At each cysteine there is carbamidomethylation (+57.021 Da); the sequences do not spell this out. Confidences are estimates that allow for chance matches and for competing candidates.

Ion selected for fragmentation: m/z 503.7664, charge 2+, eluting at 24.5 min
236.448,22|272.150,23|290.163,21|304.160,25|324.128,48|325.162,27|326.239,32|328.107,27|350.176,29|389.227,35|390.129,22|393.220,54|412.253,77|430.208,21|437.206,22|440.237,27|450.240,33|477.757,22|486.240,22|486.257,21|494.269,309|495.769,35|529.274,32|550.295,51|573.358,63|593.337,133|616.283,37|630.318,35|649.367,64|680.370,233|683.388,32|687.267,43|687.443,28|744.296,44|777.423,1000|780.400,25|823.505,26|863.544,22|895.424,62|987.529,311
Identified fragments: 393.220 (y3 +FAR), 494.269 (y4 +T), 593.337 (y5 +V), 680.370 (y6 +S), 777.423 (y7 +P)
Match: QTPSVTFAR
How sure: 99%
Elemental formula: C44H71N13O14
Theoretical neutral mass: 1005.5243 Da
Precursor error: -6.1 ppm
Matched intensity: 54%
From protein: Vitamin B12 receptor (CCNA_01826, A0A0H3C7I0)
Observed mass: 1005.518 Da
Peptide ends: one end was not made by the enzyme

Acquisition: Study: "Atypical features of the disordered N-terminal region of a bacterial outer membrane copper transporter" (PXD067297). Sampled organism(s): Caulobacter vibrioides NA1000. Recorded for this sample: strain: NA1000; medium: PYE. Digested with trypsin. Source instrument: timsTOF Pro.